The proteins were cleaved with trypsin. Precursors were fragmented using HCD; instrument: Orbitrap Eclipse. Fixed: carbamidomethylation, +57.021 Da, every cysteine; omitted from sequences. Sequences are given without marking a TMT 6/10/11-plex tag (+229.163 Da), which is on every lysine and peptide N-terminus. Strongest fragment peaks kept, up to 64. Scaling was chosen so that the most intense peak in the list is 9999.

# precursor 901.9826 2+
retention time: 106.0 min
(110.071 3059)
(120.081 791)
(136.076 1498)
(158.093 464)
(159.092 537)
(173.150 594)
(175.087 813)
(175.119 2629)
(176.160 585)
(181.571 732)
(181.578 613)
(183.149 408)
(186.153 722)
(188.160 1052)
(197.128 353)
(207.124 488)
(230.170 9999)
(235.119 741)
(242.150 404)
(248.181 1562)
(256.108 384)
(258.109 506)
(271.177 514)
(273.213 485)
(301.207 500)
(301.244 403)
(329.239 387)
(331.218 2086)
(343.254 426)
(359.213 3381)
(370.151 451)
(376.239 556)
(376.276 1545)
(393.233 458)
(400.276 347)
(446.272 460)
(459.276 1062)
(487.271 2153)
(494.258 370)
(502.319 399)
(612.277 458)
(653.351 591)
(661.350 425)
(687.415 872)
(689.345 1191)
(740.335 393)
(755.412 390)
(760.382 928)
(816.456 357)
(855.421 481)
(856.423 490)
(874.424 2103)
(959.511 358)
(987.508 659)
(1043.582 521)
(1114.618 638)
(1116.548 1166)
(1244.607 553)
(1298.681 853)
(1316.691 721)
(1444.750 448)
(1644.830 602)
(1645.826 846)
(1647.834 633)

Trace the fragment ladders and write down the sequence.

Precursor neutral mass is 1801.951 Da (m/z 901.9826, charge state 2+).

Starting from water plus a proton (19.018), the y series reads from the C-terminus:
y1 175.119: +156.101 = R
y? 446.272: +271.153 = a gap (residues unknown)
y? 687.415: +241.143 = possibly L/I + Q
y? 816.456: +129.041 = E
y? 1043.582: +227.126 = possibly A + R, or L/I + N, or Q + V
y? 1114.618: +71.036 = A
y? 1316.691: +202.073 = possibly A + M, or D + S
Final y -> MH+: 486.27 = possibly A + W, or E + Q, after taking off the terminal +229.16

b ladder, starting at 1.007 for a proton, read from the N-terminus:
b1 359.213: +358.206 = E with the terminal +229.16
b2 487.271: +128.058 = Q
b? 689.345: +202.074 = possibly A + M, or D + S
b? 760.382: +71.037 = A
b? 874.424: +114.042 = N
b? 987.508: +113.084 = L/I
b? 1116.548: +129.040 = E
b? 1244.607: +128.059 = Q

Joining the ladders at b 1244.607 and y 446.272: 113.09 = L/I

That gives EQ[202.074 Da]ANLEQL[271.153 Da]R; these steps do not settle the rest. L = Leu or Ile.

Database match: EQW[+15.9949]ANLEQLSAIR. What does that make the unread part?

202.074: W[+15.9949], 202.074 by calculation
271.153: SAI, 271.153 by calculation
Peptide mass: 1801.953 Da (calculated).

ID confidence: 90%
Peak labels:
* 175.12 = y1
* 446.27 = y4
* 687.42 = y6
* 816.46 = y7
* 1043.58 = y9
* 1114.62 = y10
* 1316.69 = y11
* 359.21 = b1
* 487.27 = b2
* 689.35 = b3
* 760.38 = b4
* 874.42 = b5
* 987.51 = b6
* 1116.55 = b7
* 1244.61 = b8
* 158.09 = y1-NH3
* 271.18 = y2-NH3
* 1298.68 = y11-H2O
* 331.22 = a1
* 459.28 = a2
* 661.35 = a3
* 959.51 = a6
* 242.15 = int(QL)
* 258.11 = int(EQ)
* 159.09 = imm. W
* 230.17 = whole tag